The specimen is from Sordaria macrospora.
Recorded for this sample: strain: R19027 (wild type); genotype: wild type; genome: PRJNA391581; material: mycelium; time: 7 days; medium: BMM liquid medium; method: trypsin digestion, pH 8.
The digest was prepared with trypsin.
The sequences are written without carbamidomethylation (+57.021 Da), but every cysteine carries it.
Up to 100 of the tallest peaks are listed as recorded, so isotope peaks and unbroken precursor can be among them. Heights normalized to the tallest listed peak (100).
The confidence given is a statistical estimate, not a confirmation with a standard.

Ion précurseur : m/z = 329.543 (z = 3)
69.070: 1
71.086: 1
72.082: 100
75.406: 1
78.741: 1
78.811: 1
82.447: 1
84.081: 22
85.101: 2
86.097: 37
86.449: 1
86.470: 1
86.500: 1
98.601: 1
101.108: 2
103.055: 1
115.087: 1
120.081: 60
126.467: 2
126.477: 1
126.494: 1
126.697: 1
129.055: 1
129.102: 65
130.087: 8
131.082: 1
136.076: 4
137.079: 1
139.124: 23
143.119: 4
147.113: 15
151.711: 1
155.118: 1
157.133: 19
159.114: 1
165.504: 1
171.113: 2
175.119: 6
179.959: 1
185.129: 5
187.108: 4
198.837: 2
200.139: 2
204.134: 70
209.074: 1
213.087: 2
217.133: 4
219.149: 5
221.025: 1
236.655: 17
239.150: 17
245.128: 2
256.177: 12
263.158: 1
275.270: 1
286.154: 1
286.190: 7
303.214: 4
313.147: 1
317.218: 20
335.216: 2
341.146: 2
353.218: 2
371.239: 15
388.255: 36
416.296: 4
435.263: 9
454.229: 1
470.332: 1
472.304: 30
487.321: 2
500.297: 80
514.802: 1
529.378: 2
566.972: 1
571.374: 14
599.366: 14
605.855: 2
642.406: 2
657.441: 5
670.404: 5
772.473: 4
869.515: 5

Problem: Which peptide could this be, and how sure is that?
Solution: VRPFVAIGK [very strong, 99%]

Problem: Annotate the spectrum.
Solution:
- imm(V), 72.082
- imm(K-NH3), 84.081
- imm(L/I), 86.097
- imm(K), 101.108
- b_2-NH3++, 120.081
- y_1-H2O, 129.102
- y_1-NH3, 130.087
- internal VA-CO, 143.119
- y_1, 147.113
- internal AI-CO, 157.133
- y_3++, 159.114
- internal VA, 171.113
- internal AI, 185.129
- y_2-NH3, 187.108
- y_2, 204.134
- internal PF-CO, 217.133
- b_2-NH3, 239.150
- internal PF, 245.128
- b_2, 256.177
- y_3, 317.218
- b_3-H2O, 335.216
- y_4, 388.255
- a_4, 472.304
- y_5, 487.321
- b_4, 500.297
- a_5, 571.374
- b_5, 599.366
- a_6, 642.406
- b_6, 670.404

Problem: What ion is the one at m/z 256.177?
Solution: The peak at m/z 256.177 is b_2: the first 2 residues (VR), charge 1+.

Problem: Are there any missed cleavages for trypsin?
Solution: None present.